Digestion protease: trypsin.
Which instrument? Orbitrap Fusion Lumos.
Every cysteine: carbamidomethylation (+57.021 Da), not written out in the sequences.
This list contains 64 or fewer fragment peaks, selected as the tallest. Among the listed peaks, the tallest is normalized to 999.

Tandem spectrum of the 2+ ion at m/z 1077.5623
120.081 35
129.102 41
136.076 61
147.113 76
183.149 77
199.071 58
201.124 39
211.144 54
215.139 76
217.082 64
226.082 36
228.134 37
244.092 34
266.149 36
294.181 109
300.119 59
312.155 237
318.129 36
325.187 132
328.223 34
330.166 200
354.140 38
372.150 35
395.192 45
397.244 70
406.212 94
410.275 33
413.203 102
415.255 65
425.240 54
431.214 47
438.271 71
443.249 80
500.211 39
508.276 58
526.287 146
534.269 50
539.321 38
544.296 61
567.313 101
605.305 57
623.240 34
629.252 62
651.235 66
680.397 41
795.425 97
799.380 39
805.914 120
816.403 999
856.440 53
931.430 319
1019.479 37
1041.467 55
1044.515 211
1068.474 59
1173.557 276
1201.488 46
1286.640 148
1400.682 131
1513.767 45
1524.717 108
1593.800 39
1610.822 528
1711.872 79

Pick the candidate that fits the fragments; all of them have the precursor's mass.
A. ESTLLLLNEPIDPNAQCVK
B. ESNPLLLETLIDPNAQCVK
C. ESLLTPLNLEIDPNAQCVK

Answer: C (ESLLTPLNLEIDPNAQCVK). Matched b and y ions: 13 for A, 8 for B and 19 for C.

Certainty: 99%
Fragment assignments: 129.102 -> y1-H2O+, 147.113 -> y1+, 183.149 -> internal-PL-CO, 199.071 -> b2-H2O+, 201.124 -> internal-SL, 211.144 -> internal-PL, 215.139 -> internal-LT, 217.082 -> b2+, 228.134 -> internal-LN, 312.155 -> b3-H2O+, 325.187 -> internal-PLN, 328.223 -> internal-LLT, 330.166 -> b3+, 406.212 -> y3+, 415.255 -> a4+, 425.240 -> b4-H2O+, 438.271 -> internal-PLNL, 443.249 -> b4+, 526.287 -> b5-H2O+, 534.269 -> y4+, 544.296 -> b5+, 567.313 -> internal-PLNLE, 605.305 -> y5+, 680.397 -> internal-PLNLEI, 799.380 -> y7-NH3+, 805.914 -> y14++, 816.403 -> y7+, 856.440 -> y15++, 931.430 -> y8+, 1044.515 -> y9+, 1173.557 -> y10+, 1286.640 -> y11+, 1400.682 -> y12+, 1513.767 -> y13+, 1593.800 -> y14-NH3+, 1610.822 -> y14+, 1711.872 -> y15+